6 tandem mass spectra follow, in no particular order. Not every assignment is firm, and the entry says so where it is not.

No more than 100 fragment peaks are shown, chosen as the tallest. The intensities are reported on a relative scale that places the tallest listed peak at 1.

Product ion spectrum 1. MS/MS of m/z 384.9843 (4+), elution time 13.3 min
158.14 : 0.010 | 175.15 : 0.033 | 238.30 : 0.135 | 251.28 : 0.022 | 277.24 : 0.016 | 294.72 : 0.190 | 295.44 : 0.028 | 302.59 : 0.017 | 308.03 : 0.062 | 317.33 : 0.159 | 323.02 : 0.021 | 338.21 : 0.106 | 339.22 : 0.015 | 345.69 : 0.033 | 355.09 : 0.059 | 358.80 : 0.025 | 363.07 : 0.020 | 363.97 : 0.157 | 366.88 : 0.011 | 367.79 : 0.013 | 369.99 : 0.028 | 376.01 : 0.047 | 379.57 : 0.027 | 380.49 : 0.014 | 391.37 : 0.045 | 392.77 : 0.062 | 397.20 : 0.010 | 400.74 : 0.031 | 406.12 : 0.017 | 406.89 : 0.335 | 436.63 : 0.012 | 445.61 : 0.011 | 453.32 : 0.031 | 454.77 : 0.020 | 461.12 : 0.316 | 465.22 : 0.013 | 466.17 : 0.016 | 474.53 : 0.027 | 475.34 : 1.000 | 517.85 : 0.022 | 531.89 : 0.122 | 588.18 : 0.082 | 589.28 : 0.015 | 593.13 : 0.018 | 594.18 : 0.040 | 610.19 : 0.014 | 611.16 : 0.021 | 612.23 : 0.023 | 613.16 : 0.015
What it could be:
* [TMT6plex]-K[TMT6plex]GPAHLHYR (almost certain)
Elemental formula: C65[13C]8H115N19[15N]2O15
Precursor error: -0.6 ppm
Share of listed intensity explained: 61%
Precursor neutral mass: 1535.908 Da
Order not fixed by the main ion series: K1-A4
Fragment annotation: 175.15: y1, 238.30: y3++, 294.72: y4++, 317.33: b5+++, 338.21: y2, 406.89: b4++, 475.34: y3 or b5++, 531.89: b6++, 588.18: y4, 589.28: y4 M+1

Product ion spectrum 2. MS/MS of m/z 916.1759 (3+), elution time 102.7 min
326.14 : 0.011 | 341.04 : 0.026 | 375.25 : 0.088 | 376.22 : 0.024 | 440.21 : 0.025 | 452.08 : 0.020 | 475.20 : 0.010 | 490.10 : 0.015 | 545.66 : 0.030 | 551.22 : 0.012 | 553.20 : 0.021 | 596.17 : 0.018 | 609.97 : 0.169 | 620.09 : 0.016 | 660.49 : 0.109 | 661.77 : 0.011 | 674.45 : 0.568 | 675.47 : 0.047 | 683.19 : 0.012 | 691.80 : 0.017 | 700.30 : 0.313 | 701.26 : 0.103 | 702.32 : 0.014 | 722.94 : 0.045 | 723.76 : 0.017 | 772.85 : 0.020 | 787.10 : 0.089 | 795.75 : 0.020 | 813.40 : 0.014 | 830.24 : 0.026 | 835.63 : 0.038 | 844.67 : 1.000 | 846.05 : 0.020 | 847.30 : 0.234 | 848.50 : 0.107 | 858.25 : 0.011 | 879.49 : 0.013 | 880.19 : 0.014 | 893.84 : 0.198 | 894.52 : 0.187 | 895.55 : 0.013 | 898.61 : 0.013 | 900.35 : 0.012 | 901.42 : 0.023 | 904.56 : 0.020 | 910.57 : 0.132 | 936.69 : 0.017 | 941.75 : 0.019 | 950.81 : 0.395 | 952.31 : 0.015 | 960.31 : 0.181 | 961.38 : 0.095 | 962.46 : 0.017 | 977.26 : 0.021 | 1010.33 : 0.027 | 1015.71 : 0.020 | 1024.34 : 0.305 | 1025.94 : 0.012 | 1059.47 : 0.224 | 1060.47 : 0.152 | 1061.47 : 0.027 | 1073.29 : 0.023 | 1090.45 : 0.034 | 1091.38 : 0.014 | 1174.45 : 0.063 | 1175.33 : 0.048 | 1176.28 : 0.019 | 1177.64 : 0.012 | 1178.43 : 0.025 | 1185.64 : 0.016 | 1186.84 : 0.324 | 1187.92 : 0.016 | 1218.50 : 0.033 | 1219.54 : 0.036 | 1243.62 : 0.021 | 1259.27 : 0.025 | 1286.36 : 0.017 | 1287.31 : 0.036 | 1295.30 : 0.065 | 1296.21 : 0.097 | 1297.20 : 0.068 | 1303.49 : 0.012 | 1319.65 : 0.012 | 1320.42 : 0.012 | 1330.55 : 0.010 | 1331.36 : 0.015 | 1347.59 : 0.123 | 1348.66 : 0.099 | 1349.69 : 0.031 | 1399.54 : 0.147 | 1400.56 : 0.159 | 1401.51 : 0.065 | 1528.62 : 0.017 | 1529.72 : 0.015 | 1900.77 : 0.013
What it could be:
* [TMT6plex]-FSRPIFIQEPQDVIFPLDLSR (almost certain)
Elemental formula: C126[13C]4H201N30[15N]O34
Precursor error: +0.1 ppm
Share of listed intensity explained: 73%
Precursor neutral mass: 2745.506 Da
Order not fixed by the main ion series: F1-F6, P16-D18, L19-R21
Fragment annotation: 375.25: y3, 376.22: y3 M+1, 545.66: b7++, 609.97: b8++, 674.45: b9++, 700.30: y6 or y12++, 722.94: b10++, 787.10: b11++, 844.67: b12++, 847.30: y7, 848.50: y7 M+1, 893.84: b13++, 950.81: b14++, 960.31: y8, 961.38: y8 M+1, 977.26: b6, 1024.34: b15++, 1059.47: y9, 1060.47: y9 M+1, 1090.45: b7, 1091.38: b7 M+1, 1174.45: y10, 1175.33: y10 M+1, 1186.84: b18++, 1218.50: b8, 1347.59: b9, 1348.66: b9 M+1, 1399.54: y12, 1400.56: y12 M+1

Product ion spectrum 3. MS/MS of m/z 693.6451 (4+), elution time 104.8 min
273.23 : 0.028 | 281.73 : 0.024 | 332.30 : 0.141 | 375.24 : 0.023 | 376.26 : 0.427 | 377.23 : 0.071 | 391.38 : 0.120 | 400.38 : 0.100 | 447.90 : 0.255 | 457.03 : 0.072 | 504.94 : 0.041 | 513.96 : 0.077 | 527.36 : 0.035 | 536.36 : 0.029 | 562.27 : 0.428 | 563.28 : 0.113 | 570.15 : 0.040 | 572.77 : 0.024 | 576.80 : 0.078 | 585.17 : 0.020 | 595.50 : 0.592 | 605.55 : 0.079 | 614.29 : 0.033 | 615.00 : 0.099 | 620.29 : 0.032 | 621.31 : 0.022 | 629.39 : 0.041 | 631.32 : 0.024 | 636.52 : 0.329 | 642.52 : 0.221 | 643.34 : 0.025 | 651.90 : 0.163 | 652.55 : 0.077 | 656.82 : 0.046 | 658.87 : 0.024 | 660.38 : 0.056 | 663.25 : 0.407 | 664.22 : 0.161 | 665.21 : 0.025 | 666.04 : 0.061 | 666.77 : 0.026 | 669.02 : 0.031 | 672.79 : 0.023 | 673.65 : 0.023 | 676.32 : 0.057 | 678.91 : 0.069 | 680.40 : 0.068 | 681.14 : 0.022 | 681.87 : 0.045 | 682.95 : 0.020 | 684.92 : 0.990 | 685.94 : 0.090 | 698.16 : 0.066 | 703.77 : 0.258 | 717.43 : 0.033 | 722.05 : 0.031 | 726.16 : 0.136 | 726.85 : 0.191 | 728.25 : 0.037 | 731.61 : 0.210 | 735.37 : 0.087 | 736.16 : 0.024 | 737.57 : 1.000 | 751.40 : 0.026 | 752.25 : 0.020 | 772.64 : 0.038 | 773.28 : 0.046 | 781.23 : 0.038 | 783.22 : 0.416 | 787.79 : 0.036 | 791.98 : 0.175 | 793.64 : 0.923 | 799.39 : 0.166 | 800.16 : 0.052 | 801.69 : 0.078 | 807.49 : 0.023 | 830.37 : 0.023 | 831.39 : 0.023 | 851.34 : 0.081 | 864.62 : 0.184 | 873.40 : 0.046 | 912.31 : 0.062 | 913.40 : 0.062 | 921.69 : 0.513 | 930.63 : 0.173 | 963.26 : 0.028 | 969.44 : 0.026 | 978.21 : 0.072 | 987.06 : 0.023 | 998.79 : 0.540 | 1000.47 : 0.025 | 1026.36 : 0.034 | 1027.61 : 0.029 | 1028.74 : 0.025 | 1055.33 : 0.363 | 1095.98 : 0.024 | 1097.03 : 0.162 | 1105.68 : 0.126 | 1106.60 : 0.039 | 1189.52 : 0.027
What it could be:
* [TMT6plex]-VLQQTLNYINQGVSHALTWK[TMT6plex] (almost certain)
Elemental formula: C121[13C]8H205N31[15N]2O34
Precursor error: -0.8 ppm
Share of listed intensity explained: 38%
Precursor neutral mass: 2770.551 Da
Order not fixed by the main ion series: V1-T5, N7-Y8, N10-V13, S14-A16
Fragment annotation: 332.30: y3++, 376.26: y1, 377.23: y1 M+1, 400.38: b5++, 562.27: y2, 563.28: y2 M+1, 595.50: b8++, 651.90: b9++, 663.25: y3, 664.22: y3 M+1, 680.40: b4-H2O, 726.85: y11-NH3++ or y11-H2O++, 735.37: y11++, 791.98: y12++, 799.39: b5, 851.34: b13++, 864.62: y13-H2O++, 930.63: y14++, 987.06: y15++, 998.79: b16++, 1055.33: b17++, 1097.03: b18-NH3++ or b18-H2O++, 1105.68: b18++

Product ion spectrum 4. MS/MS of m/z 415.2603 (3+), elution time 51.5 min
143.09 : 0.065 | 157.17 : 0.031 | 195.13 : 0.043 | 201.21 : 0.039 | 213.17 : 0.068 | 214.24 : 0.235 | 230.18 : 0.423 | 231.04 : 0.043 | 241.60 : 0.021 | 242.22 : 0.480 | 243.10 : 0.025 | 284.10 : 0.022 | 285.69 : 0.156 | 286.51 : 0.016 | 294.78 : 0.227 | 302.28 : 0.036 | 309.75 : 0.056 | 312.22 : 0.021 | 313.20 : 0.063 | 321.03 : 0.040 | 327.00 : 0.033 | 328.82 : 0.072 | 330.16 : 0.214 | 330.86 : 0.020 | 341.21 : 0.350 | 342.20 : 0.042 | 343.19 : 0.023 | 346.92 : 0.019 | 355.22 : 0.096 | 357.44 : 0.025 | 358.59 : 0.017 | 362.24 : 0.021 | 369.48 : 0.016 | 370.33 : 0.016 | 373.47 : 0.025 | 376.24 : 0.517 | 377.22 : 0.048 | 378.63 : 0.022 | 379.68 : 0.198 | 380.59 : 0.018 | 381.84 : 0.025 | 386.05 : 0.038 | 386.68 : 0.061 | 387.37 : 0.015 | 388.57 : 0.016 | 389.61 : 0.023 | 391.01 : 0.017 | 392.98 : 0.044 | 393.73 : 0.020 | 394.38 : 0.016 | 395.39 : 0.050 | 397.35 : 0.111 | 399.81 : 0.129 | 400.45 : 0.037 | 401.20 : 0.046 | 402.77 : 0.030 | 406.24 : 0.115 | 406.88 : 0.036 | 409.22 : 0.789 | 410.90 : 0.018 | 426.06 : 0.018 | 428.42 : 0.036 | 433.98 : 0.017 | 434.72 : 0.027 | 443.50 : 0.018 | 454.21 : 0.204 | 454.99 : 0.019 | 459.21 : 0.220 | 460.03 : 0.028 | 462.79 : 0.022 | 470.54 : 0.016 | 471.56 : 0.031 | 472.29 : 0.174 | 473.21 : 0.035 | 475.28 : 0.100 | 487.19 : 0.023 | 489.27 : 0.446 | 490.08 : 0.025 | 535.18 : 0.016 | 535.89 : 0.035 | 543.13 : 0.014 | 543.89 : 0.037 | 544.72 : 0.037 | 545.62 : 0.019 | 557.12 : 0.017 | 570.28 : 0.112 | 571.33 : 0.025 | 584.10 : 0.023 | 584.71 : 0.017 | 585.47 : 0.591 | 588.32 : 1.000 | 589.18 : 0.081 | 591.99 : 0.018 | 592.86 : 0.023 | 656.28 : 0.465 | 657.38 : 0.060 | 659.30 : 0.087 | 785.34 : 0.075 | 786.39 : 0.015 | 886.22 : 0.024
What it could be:
* [TMT6plex]-VVLDDPK[TMT6plex] (about even)
* [TMT6plex]-VDPDVLK[TMT6plex] (less likely)
Precursor neutral mass: 1242.759 Da
Fragment annotation (best match): 294.78: y3++, 376.24: y1, 377.22: y1 M+1, 399.81: y5-H2O++, 428.42: b2, 570.28: y3-H2O, 588.32: y3, 589.18: y3 M+1, 656.28: b4, 657.38: b4 M+1

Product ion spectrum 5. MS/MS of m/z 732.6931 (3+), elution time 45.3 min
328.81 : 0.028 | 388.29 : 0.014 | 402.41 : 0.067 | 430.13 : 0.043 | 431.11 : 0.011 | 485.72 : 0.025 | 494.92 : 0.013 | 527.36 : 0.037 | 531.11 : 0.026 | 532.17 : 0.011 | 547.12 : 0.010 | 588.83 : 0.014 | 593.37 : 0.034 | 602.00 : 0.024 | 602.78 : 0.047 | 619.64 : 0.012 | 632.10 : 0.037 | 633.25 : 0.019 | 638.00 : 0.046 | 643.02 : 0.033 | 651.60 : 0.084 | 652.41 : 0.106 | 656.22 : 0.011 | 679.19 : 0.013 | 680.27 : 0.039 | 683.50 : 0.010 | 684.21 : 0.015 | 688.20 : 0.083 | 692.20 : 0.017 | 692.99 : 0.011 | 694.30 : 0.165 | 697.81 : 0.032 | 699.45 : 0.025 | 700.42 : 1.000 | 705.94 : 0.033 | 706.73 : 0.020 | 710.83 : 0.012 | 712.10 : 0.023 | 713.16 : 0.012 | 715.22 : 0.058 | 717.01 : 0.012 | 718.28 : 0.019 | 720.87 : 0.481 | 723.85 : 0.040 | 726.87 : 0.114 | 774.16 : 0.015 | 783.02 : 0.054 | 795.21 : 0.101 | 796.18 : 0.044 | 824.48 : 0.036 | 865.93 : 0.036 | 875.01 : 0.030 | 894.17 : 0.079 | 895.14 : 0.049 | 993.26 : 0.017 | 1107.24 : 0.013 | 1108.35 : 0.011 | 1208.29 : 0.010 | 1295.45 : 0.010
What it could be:
* [TMT6plex]-NRSS[Phospho]FSTNVVYTTPGTR (about even)
* [TMT6plex]-NRS[Phospho]SFSTNVVYTTPGTR (about even)
Precursor neutral mass: 2195.057 Da
Fragment annotation (best match): 328.81: b4-H3PO4++, 430.13: y4, 431.11: y4 M+1, 531.11: y5, 532.17: y5 M+1, 602.00: b8++, 602.78: b9-H3PO4++, 632.10: y6, 633.25: y6 M+1, 651.60: b9++, 652.41: b10-H3PO4++, 700.42: parent-H3PO4+++, 726.87: parent-H2O+++, 783.02: b11++, 795.21: y7, 796.18: y7 M+1, 894.17: y8, 895.14: y8 M+1

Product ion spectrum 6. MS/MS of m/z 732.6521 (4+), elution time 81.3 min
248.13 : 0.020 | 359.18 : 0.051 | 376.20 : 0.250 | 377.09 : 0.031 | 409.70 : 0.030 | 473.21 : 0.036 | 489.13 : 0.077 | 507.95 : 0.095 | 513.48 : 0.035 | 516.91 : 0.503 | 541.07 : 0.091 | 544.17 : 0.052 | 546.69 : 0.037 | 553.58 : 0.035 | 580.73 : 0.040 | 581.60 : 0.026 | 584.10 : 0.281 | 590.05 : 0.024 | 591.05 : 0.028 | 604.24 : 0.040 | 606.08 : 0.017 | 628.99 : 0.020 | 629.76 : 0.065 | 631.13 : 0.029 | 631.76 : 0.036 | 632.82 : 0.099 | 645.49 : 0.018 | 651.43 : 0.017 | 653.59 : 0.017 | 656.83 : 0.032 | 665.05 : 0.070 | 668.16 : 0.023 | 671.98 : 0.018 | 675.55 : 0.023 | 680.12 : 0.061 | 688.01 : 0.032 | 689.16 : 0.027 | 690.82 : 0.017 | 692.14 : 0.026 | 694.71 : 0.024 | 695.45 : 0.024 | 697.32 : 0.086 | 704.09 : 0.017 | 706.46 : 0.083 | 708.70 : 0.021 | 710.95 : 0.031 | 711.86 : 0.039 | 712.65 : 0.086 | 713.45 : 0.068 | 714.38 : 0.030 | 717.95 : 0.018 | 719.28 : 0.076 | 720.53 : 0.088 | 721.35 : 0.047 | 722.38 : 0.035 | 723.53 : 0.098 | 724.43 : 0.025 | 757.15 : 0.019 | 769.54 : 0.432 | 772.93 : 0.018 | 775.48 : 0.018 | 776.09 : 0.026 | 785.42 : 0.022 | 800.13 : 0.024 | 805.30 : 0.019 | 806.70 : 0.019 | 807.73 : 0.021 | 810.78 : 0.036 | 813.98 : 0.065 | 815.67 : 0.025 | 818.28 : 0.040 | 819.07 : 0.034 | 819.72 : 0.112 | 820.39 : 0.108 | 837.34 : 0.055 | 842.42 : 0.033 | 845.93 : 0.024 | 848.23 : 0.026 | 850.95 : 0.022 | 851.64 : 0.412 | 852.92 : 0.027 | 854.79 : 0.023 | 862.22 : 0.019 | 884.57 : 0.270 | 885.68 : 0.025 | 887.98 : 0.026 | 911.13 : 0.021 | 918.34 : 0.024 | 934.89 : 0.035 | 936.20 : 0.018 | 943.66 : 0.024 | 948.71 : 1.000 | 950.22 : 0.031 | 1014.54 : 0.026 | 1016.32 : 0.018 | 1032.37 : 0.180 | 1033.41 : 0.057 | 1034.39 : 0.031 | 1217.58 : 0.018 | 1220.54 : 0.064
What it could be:
* [TMT6plex]-K[TMT6plex]LEFDGLYITEQPSEDDIK[TMT6plex] (almost certain)
Elemental formula: C124[13C]12H214N25[15N]3O42
Precursor error: +0.3 ppm
Share of listed intensity explained: 45%
Precursor neutral mass: 2926.579 Da
Order not fixed by the main ion series: K1-Y8, P13-S14, D17-I18
Fragment annotation: 376.20: y1, 377.09: y1 M+1, 516.91: y7++, 604.24: y3, 712.65: b8++, 719.28: y4, 769.54: b9++, 819.72: b10++, 848.23: y5, 884.57: b11++, 948.71: b12++, 1032.37: y7, 1033.41: y7 M+1

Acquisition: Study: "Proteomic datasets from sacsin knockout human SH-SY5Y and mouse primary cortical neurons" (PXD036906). The sample originates from Mus musculus. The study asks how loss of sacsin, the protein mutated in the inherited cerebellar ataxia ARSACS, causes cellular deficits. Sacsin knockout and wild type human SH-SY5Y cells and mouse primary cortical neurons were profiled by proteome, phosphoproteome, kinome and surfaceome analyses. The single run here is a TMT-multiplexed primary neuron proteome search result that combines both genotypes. Peptides were generated by digestion with trypsin. Peptides were fragmented with CID. Fragment masses are of low resolution, good to about 0.5 m/z.